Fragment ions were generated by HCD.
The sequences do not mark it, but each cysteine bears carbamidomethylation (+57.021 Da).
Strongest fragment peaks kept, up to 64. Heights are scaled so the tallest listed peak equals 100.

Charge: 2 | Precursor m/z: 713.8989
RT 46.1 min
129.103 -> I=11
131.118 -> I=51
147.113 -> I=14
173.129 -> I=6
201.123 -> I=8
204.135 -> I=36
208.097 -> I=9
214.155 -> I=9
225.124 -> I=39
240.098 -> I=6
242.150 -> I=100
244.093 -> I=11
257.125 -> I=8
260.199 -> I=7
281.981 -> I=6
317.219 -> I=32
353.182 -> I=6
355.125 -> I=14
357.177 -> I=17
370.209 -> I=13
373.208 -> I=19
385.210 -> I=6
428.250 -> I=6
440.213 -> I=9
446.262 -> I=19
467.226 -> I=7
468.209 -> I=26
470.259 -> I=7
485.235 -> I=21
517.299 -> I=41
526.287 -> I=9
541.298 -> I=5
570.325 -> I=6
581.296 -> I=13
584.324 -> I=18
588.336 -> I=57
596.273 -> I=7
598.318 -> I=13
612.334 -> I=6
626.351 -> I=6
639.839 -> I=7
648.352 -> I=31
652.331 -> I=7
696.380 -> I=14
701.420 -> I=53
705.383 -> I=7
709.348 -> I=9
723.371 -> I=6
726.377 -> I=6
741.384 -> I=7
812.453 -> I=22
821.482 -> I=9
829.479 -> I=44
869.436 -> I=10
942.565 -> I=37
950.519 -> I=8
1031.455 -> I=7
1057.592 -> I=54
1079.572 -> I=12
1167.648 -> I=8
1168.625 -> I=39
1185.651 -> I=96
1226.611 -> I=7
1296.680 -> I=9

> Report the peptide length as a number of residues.
Number of residues: 13.

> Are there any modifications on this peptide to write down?
No, there is none to report.

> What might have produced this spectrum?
{"LQQDLQLAAELGK": "99%"}

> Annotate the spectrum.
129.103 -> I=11 y1-H2O
131.118 -> I=51 ?
147.113 -> I=14 y1
173.129 -> I=6 ?
201.123 -> I=8 ?
204.135 -> I=36 y2
208.097 -> I=9 ?
214.155 -> I=9 a2
225.124 -> I=39 b2-NH3
240.098 -> I=6 ?
242.150 -> I=100 b2
244.093 -> I=11 int. QD
257.125 -> I=8 int. QQ
260.199 -> I=7 ?
281.981 -> I=6 ?
317.219 -> I=32 y3
353.182 -> I=6 b3-NH3
355.125 -> I=14 ?
357.177 -> I=17 int. QDL
370.209 -> I=13 b3
373.208 -> I=19 ?
385.210 -> I=6 int. LAAE
428.250 -> I=6 y4-H2O
440.213 -> I=9 ?
446.262 -> I=19 y4
467.226 -> I=7 b4-H2O
468.209 -> I=26 b4-NH3
470.259 -> I=7 int. DLQL
485.235 -> I=21 b4
517.299 -> I=41 y5
526.287 -> I=9 ?
541.298 -> I=5 ?
570.325 -> I=6 y6-H2O
581.296 -> I=13 b5-NH3
584.324 -> I=18 y11-H2O 2+
588.336 -> I=57 y6
596.273 -> I=7 ?
598.318 -> I=13 b5
612.334 -> I=6 ?
626.351 -> I=6 ?
639.839 -> I=7 ?
648.352 -> I=31 y12-H2O 2+
652.331 -> I=7 ?
696.380 -> I=14 ?
701.420 -> I=53 y7
705.383 -> I=7 parent-NH3 2+
709.348 -> I=9 b6-NH3
723.371 -> I=6 ?
726.377 -> I=6 b6
741.384 -> I=7 ?
812.453 -> I=22 y8-NH3
821.482 -> I=9 ?
829.479 -> I=44 y8
869.436 -> I=10 ?
942.565 -> I=37 y9
950.519 -> I=8 ?
1031.455 -> I=7 ?
1057.592 -> I=54 y10
1079.572 -> I=12 ?
1167.648 -> I=8 y11-H2O
1168.625 -> I=39 y11-NH3
1185.651 -> I=96 y11
1226.611 -> I=7 ?
1296.680 -> I=9 y12-NH3

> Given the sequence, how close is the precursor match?
The m/z should be 713.8986 in theory, so the error is +0.4 ppm.

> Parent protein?
Cerebellar degeneration-related protein 2 (CDR2, Q01850), residues 24 to 36.